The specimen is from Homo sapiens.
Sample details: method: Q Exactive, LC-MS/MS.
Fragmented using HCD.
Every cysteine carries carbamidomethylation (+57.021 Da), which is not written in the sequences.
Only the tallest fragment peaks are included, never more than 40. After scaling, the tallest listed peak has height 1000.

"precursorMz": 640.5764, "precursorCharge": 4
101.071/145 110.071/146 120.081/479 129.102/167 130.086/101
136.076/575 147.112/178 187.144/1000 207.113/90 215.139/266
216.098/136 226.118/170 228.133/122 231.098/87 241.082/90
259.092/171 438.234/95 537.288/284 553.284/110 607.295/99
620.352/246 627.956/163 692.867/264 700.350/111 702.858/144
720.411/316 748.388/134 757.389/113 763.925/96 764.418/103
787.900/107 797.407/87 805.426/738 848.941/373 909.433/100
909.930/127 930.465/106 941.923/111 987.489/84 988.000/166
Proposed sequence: TIEELNYSPQGILHTRGPDQYK, good
Mods: none; Formula: C113H175N31O37; Calculated mass: 2558.2765 Da; Error: -0.0 ppm; Bond coverage: 8 of 21; Species: Homo sapiens; Precursor neutral mass: 2558.276 Da
Fragment matches:
101.071 → Q immonium
110.071 → H immonium
129.102 → y1-H2O
130.086 → y1-NH3
136.076 → Y immonium
147.112 → y1
187.144 → a2
215.139 → b2
226.118 → PQ internal
228.133 → LN internal
231.098 → EE-CO internal
241.082 → EE-H2O internal
259.092 → EE internal
438.234 → y3
537.288 → y14 3+
692.867 → y12 2+
700.350 → b6
748.388 → y13-NH3 2+
805.426 → y14 2+
848.941 → b15 2+
930.465 → y16 2+
987.489 → y17 2+